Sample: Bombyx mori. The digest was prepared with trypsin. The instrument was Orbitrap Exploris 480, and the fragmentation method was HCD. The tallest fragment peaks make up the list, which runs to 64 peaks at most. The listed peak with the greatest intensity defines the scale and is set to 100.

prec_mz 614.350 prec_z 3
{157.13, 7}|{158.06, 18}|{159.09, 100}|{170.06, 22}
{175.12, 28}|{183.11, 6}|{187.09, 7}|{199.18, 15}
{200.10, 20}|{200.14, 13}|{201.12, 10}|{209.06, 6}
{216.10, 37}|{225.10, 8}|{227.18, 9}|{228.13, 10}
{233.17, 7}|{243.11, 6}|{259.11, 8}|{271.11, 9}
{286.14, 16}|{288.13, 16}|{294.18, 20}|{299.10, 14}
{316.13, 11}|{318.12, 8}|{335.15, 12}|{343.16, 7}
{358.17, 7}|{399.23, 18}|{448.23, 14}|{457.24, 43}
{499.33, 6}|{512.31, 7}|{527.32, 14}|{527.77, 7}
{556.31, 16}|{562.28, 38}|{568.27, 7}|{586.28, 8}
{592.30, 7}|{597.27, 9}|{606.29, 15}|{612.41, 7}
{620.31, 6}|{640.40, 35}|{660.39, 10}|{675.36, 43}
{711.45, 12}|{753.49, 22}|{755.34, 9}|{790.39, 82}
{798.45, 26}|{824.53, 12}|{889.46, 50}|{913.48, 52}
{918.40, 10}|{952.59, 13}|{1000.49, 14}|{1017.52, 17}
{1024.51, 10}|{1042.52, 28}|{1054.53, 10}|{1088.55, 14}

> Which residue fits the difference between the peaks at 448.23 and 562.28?
Taking the difference yields 114.05, in agreement with asparagine (N), residue mass 114.04.

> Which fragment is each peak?
y6	790.39
y7	889.46
y5	675.36
y4	562.28
b6	640.40
y1	175.12
b7	753.49
internal-DGLL	399.23
y8	1017.52
internal-DGL	286.14
y3	448.23
b5	527.32
y9	1088.55
y8-17	1000.49
b9	952.59
b8	824.53
y2	335.15
y2-17	318.12
internal-QVD	343.16
a6	612.41
a5	499.33

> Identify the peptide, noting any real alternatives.
IKDGLLIAQVDLNLC(cam)R - 0.99